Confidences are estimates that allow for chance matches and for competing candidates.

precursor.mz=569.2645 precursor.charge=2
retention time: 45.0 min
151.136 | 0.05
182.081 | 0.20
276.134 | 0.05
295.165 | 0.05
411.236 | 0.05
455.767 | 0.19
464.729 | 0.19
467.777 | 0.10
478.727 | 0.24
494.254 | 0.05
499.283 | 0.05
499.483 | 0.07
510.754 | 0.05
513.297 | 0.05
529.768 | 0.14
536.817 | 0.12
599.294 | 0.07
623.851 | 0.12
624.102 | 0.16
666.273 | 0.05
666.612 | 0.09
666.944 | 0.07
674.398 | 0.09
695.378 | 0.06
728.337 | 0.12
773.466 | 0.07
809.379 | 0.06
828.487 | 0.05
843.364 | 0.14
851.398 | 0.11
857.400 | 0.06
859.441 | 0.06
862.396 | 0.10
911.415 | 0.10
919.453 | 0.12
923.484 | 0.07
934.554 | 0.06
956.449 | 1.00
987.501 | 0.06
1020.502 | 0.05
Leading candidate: FQSHVEDLY - 0.99
Mods: none; Formula: C52H72N12O17; Error: +0.5 ppm; Backbone bonds with an ion: 5 of 8; Precursor neutral mass: 1136.514 Da; Residues the ladder does not order: F1-Q2, S3-V5
Annotated peaks:
mz,ion
182.081,y1 +Y
295.165,y2 +L
862.396,y7
276.134,b2 +FQ
599.294,b5 +SHV
728.337,b6 +E
843.364,b7 +D
956.449,b8 +L
478.727,b8++

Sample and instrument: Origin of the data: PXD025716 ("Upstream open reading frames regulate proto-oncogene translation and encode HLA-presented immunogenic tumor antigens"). Sample: Homo sapiens. Experimental condition: material: CD34-enriched hematopoietic progenitor cells from mobilized blood; clinical group: benign (no hematological malignancy); extract: HLA class I peptides (W6/32 immunoaffinity); method: nano-LC-MS/MS, Orbitrap Fusion Lumos, CID, positive. The spectra come from peptides that were not subjected to protease digestion. The experiment used CID for fragmentation.